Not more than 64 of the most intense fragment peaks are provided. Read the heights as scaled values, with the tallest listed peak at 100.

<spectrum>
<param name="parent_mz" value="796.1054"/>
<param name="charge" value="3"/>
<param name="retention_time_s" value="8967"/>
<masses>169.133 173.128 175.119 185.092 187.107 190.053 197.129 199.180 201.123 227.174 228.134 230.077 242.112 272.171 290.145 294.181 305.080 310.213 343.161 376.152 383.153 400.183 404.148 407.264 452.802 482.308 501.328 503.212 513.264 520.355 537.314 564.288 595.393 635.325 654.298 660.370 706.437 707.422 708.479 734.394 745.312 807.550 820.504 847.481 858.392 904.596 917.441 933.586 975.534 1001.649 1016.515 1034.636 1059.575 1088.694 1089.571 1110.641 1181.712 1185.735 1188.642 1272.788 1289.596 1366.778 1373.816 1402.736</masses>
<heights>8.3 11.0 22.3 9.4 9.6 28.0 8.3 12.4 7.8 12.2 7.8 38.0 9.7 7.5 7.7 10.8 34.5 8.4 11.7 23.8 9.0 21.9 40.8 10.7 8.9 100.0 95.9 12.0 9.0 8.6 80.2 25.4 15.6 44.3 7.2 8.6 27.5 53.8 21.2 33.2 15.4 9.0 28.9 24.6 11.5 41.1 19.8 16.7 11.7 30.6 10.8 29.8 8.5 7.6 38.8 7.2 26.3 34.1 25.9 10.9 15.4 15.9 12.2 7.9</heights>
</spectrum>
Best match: DNLGISADNLTSPSPPVLIPPLR, confident, 99%
Modifications: none
Molecular formula: C106H176N28O34
Calculated mass: 2385.2904 Da
Precursor mass error: +1.7 ppm
Bond coverage: 13 of 22
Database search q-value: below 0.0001
Protein match: Ral GTPase-activating protein subunit alpha-1 (Ralgapa1, Q6GYP7)
Order taken from the database: D1-N2, S6-L10, T11-S12, P13-S14, P20-L22
Annotation:
175.119	y1+ +R
482.308	y4+ +PPL
595.393	y5+ +I
708.479	y6+ +L
807.550	y7+ +V
904.596	y8+ +P
452.802	y8++
1001.649	y9+ +P
501.328	y9++
1185.735	y11+ +PS
1373.816	y13+ +TS
230.077	b2+ +DN
343.161	b3+ +L
400.183	b4+ +G
513.264	b5+ +I
383.153	b4-NH3+
294.181	internal PPV
310.213	internal PVL
407.264	internal PPVL
Further peaks fit a co-eluting peptide: LLGQFTLIGIPPAPR (2+), giving b2+ 227.174, y2+ 272.171, y5+ 537.314, b6+ 660.370, y7+ 707.422, y8+ 820.504, y9+ 933.586, y10+ 1034.636, y13+ 1366.778

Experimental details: The sample material stems from Mus musculus. Experimental condition: material: whole brain; genotype: wild type (Grb2 fl/fl control). The digestion used trypsin. Instrument: Q Exactive Plus; fragmentation: HCD.